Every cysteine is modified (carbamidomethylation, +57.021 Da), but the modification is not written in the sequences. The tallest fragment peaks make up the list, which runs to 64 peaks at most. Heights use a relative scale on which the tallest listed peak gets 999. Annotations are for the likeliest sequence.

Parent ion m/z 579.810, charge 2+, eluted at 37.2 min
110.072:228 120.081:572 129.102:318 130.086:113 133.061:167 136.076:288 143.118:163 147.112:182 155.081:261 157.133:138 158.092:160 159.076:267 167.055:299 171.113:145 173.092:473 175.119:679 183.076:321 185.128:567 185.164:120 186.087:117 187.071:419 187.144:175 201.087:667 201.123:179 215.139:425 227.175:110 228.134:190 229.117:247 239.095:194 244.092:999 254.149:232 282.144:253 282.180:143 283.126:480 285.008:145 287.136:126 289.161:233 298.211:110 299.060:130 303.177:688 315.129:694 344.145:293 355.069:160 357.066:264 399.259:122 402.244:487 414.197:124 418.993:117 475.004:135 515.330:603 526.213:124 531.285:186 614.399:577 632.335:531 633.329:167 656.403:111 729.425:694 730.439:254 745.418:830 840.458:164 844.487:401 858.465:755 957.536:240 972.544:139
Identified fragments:
mz,ion
175.119,y(1)+
303.177,y(3)+
531.285,y(5)+
632.335,y(6)+
745.418,y(7)+
844.487,y(8)+
972.544,y(10)+
187.071,b(2)+
244.092,b(3)+
315.129,b(4)+
414.197,b(5)+
158.092,y(1)-NH3+
159.076,a(2)+
287.136,a(4)+
228.134,GAV internal
Best match: DAGAVLTLDGAR
Assignment confidence: 99%
Modifications: none
Molecular formula: C48H83N15O18
Explained intensity: 32%
Backbone bonds with an ion: 8 of 11
Observed mass: 1157.605 Da
Residues whose order the peaks leave open: D1-A2, L8-D9, G10-A11
Probable second peptide in the scan: EAVEDVILNR, 2+, precursor 579.31. Ions: b(2)+ 201.087, y(2)+ 289.161, y(3)+ 402.244, y(4)+ 515.330, y(5)+ 614.399, y(6)+ 729.425, y(7)+ 858.465, y(8)+ 957.536

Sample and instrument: Protease for the digest: trypsin. Fragmentation by HCD; spectra measured on Q Exactive.